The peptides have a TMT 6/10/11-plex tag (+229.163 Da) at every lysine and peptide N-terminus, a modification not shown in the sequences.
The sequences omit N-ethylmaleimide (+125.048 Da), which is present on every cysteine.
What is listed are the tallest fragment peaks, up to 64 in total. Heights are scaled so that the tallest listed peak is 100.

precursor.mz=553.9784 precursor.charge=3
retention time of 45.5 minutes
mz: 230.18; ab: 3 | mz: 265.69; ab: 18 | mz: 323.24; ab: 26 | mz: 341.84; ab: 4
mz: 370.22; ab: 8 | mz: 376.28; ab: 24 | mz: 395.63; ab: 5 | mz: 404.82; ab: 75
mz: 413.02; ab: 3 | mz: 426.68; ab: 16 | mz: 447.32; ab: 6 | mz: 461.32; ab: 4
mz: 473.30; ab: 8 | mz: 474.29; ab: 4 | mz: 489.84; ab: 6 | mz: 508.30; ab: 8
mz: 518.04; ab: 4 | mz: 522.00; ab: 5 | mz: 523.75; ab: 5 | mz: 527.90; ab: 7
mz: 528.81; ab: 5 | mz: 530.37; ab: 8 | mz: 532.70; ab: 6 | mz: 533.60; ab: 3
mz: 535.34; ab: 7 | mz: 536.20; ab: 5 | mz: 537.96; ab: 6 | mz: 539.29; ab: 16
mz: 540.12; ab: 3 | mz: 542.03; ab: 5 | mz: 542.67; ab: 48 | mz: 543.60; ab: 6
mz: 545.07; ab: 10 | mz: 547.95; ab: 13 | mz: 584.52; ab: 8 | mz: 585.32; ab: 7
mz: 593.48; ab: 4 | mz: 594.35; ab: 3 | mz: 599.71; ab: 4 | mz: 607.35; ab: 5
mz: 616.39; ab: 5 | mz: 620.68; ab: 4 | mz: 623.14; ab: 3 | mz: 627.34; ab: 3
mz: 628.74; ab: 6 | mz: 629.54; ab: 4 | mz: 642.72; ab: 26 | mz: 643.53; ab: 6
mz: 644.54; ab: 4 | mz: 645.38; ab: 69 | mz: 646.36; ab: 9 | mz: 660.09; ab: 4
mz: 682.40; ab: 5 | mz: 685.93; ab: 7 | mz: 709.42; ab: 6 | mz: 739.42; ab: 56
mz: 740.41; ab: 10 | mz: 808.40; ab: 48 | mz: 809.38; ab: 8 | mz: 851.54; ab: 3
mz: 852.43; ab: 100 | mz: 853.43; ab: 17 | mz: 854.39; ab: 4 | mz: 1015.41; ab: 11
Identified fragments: 376.28 [y1]; 447.32 [y2]; 645.38 [y4]; 323.24 [y4²⁺]; 808.40 [y5]; 404.82 [y5²⁺]; 461.32 [y6²⁺]; 489.84 [y7²⁺]; 535.34 [b3]; 682.40 [b4]; 739.42 [b5]; 370.22 [b5²⁺]; 852.43 [b6]; 426.68 [b6²⁺]; 1015.41 [b7]; 508.30 [b7²⁺]; 607.35 [b9²⁺]; 642.72 [b10²⁺]; 530.37 [y3-H2O]; 627.34 [y4-H2O]; 646.36 [y4 isotope]; 740.41 [b5 isotope]; 809.38 [y5 isotope]; 853.43 [b6 isotope]
Putative IDs:
1. AAYFGIYD(-18.01)TAK, 45%
2. AAYFGIYDT(-18.01)AK, 45%
The peaks do not settle the modification site.
Organism: Mus musculus

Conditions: The sample was sourced from Mus musculus. The digest was prepared with trypsin. Run on LTQ Orbitrap Velos, fragmented with CID. The fragment scans are low resolution (about ±0.5 m/z).